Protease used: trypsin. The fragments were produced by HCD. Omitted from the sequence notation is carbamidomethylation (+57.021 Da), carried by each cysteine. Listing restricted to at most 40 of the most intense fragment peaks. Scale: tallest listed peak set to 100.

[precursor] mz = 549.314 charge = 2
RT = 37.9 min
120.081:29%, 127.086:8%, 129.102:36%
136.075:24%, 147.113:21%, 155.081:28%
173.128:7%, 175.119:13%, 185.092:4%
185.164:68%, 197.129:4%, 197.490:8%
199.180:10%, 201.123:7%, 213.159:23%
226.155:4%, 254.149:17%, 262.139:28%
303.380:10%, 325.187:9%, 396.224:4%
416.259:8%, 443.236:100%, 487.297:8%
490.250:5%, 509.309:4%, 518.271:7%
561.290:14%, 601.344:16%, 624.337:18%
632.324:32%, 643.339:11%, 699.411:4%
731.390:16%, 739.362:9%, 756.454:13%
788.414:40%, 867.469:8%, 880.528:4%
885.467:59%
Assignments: 147.113 is y1; 262.139 is y2; 490.250 is y4; 561.290 is y5; 632.324 is y6; 731.390 is y7; 788.414 is y8; 885.467 is y9; 443.236 is y9^2; 213.159 is b2; 129.102 is y1-18; 185.164 is a2; 127.086 is internal PG-28; 155.081 is internal PG; 254.149 is internal PGV; 325.187 is internal PGVA; 396.224 is internal PGVAA; 509.309 is internal PGVAAL
Top hit: VLPGVAALDDK - confident
Formula: C49H84N12O16 | Theoretical neutral mass: 1096.6128 Da | Matched intensity: 69% | Bonds covered: 8 of 10 | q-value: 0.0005 | Observed mass: 1096.613 Da | Residues whose order the peaks leave open: V1-L2, L8-D9